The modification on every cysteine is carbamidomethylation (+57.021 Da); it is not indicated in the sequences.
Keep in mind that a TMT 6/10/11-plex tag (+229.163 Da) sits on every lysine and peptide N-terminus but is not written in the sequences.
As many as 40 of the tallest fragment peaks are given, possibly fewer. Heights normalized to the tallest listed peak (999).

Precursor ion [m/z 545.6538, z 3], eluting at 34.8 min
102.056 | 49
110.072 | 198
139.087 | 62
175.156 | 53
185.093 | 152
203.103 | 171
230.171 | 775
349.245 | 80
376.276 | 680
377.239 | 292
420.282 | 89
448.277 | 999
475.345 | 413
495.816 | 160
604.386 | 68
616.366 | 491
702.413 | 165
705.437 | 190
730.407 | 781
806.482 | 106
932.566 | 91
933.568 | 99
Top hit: FAPANVTTEVK (confidence 99%)
Modified residues: only the fixed ones; Elemental formula: C69[13C]8H125N15[15N]2O21; Mass error: -3.0 ppm; Matched intensity: 89%; Cleavages seen: 9 of 10; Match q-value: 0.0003; Measured neutral mass: 1633.940 Da
Peak annotations:
  448.277 b2+
  730.407 b5+
  230.171 tag ion
  376.276 y1+
  616.366 b4+
  475.345 y2+
  377.239 b1+
  705.437 y4+
  203.103 internal TT
  702.413 a5+
  185.093 internal TT-H2O
  806.482 y5+
  420.282 a2+
  349.245 a1+
  604.386 y3+
  102.056 imm. E

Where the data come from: Organism(s): Danio rerio. Conditions of this sample: material: liver; time: 21 days exposure. Protease used: trypsin. The mass spectrometer was Q Exactive.